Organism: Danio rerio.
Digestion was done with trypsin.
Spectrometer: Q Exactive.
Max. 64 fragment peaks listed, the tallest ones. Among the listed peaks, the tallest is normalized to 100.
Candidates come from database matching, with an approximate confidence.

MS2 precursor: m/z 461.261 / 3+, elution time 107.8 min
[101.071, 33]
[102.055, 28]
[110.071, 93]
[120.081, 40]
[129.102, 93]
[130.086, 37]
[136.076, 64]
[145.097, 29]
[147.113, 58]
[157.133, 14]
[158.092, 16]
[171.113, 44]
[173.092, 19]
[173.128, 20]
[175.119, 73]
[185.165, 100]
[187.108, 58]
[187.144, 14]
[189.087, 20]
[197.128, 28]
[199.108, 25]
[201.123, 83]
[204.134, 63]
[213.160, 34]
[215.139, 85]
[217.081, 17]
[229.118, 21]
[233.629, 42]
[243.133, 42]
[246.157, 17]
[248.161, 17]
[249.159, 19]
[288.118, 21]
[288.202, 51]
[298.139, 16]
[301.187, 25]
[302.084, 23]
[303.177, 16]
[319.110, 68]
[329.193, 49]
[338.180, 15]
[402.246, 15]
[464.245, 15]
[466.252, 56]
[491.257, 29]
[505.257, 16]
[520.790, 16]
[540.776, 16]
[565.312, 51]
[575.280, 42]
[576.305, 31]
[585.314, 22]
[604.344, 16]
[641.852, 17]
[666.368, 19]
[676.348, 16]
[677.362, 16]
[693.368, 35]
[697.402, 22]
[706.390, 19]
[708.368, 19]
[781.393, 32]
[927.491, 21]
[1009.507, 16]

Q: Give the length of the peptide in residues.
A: Its length is 12 residues.

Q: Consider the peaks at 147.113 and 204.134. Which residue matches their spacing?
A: The distance between the peaks is 57.021, which fits the residue mass of glycine (G), 57.021.

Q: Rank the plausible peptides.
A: VLELTEHKLDGK (99%)

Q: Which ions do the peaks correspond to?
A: [(185.17, "a2+"), (110.07, "immonium H"), (129.10, "y1-H2O+"), (204.13, "y2+"), (147.11, "y1+"), (187.11, "y2-NH3+"), (130.09, "y1-NH3+"), (213.16, "b2+"), (576.31, "y10-H2O++"), (102.06, "immonium E"), (697.40, "y6+"), (585.31, "y10++"), (927.49, "y8+"), (641.85, "y11++"), (520.79, "y9++"), (464.25, "y8++")]
Probably co-isolated: TPTADLDTVHGPR (3+), giving y1+ 175.12, b2+ 199.11, y3+ 329.19, y4+ 466.25, y6+ 666.37, y7+ 781.39, y9+ 1009.51